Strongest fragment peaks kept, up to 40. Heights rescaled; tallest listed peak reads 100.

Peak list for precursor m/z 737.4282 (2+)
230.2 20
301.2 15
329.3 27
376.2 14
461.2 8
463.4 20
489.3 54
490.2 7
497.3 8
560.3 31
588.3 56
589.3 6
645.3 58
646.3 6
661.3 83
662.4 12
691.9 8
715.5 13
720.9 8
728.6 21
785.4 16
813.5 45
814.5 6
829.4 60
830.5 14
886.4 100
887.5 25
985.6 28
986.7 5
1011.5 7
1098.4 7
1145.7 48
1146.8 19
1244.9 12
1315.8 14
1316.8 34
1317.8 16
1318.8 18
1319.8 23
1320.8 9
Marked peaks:
* 376.2 = y1
* 463.4 = y2
* 661.3 = y4
* 829.4 = y6
* 886.4 = y7
* 985.6 = y8
* 1145.7 = y9
* 329.3 = b1
* 489.3 = b2
* 588.3 = b3
* 645.3 = b4
* 813.5 = b6
* 1011.5 = b8
* 1098.4 = b9
* 301.2 = a1
* 461.2 = a2
* 560.3 = a3
* 785.4 = a6
* 728.6 = precursor-H2O++
* 490.2 = b2 13C
* 589.3 = b3 13C
* 646.3 = b4 13C
* 662.4 = y4 13C
* 814.5 = b6 13C
* 830.5 = y6 13C
* 887.5 = y7 13C
* 986.7 = y8 13C
* 1146.8 = y9 13C
Proposed sequence: (tmt)-VC(cam)VGPAPTSK(tmt)
Probability: 0.99
Molecular formula: C59[13C]8H114N14[15N]2O18S | Calculated monoisotopic mass: 1472.8427 Da | Error: -0.6 ppm | Backbone bonds with an ion: 7 of 9 | Observed mass: 1472.842 Da | Cleavage: one end was not made by the enzyme | Order not fixed by the main ion series: P5-A6, P7-T8

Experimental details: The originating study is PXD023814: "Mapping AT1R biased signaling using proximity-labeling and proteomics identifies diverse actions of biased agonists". The sample was prepared from Homo sapiens. Conditions of this sample: material: cells (streptavidin-enriched proximity-labeled proteins); genotype: doxycycline-inducible AT1R-APEX overexpression; extract: biotin-streptavidin enrichment; method: TMT multiplexed labeling, Orbitrap. Enzyme: trypsin. The spectra were recorded with CID fragmentation. Fragment tolerance: 0.5 m/z.